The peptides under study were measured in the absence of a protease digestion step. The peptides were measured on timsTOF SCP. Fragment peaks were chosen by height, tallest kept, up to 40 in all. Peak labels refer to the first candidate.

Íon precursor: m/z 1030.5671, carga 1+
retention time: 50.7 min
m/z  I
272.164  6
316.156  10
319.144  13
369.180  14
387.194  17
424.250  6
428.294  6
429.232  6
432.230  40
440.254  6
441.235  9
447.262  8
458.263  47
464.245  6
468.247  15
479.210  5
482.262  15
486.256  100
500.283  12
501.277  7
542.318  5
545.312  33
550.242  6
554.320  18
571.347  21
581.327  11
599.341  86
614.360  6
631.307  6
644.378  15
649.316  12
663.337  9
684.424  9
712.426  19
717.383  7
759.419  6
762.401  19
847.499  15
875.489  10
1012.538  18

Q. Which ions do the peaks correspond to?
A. 319.144 = y2, 432.230 = y3, 545.312 = y4, 644.378 = y5, 759.419 = y6, 272.164 = b3, 387.194 = b4, 486.256 = b5, 599.341 = b6, 712.426 = b7, 875.489 = b8, 369.180 = b4-18, 468.247 = b5-18, 581.327 = b6-18, 458.263 = a5, 571.347 = a6, 684.424 = a7, 847.499 = a8, 1012.538 = parent-18, 316.156 = internal TDV, 429.232 = internal LTDV

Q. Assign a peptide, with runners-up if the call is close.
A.
1. GLTDVILYH, 99%

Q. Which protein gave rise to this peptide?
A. Heterogeneous nuclear ribonucleoprotein Q (SYNCRIP, O60506), residues 269 to 277.

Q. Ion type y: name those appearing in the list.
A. y2, y3, y4, y5 and y6.

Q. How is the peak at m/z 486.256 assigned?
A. The peak at m/z 486.256 comes from b5, that is, the first 5 residues (GLTDV), charge 1+.